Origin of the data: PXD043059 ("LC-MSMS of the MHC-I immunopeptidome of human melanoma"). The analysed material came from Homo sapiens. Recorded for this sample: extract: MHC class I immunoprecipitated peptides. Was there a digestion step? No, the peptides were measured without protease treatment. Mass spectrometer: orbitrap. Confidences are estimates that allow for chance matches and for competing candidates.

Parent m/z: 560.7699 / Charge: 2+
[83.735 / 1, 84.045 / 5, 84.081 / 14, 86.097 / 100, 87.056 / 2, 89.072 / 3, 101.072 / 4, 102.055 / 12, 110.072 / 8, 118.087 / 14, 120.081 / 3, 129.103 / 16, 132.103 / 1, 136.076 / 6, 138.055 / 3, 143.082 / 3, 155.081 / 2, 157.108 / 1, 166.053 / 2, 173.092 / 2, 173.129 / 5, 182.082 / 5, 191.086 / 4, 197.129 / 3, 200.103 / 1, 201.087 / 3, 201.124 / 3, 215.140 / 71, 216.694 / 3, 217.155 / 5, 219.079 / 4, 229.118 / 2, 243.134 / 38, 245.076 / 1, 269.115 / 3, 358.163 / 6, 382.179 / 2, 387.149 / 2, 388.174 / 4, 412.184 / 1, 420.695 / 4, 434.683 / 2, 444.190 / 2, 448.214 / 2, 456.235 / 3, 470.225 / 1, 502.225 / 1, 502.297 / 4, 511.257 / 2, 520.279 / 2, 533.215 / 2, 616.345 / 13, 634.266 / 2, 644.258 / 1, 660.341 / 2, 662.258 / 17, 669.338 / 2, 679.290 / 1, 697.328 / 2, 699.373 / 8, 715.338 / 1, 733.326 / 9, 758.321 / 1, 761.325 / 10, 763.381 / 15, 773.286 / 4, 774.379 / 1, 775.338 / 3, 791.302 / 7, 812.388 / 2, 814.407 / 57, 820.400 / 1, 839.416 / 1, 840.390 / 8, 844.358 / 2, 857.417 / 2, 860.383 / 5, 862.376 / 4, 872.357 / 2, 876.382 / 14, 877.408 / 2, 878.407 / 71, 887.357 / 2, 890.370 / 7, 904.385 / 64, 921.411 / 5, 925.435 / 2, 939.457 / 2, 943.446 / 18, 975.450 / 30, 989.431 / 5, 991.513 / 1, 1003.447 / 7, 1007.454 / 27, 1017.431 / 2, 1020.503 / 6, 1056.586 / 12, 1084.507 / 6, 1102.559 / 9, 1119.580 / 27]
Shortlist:
1. LEDM(+15.99)NREVV - very high, 99%
Elemental formula: C45H77N13O18S | Monoisotopic mass: 1119.5230 Da | Precursor mass error: +2.0 ppm | Explained intensity: 64% | Backbone bonds with an ion: 8 of 8 | From protein: Zinc finger protein ZPR1 (ZPR1, O75312) | Location: 110-118 | Organism: Homo sapiens
Annotation: y1 (118.09), y2 (217.16), y4 (502.30), y5 (616.35), y6 (763.38), y7 (878.41), y8 (1007.45), b2 (243.13), b3 (358.16), b6 (775.34), b6^2 (388.17), b7 (904.39), b8 (1003.45), b8^2 (502.23), y7-CH4SO (814.41), y7-H2O (860.38), y8-CH4SO (943.45), y8-H2O (989.43), b6-NH3 (758.32), b7-CH4SO (840.39), b7-NH3 (887.36), b7-NH3^2 (444.19), b8-CH4SO (939.46), a2 (215.14), internal EV-CO (201.12), internal EV (229.12), internal ED (245.08), internal DM(+15.99)NR (533.22), imm(E-H2O) (84.05), imm(L/I) (86.10), imm(N) (87.06), imm(E) (102.06)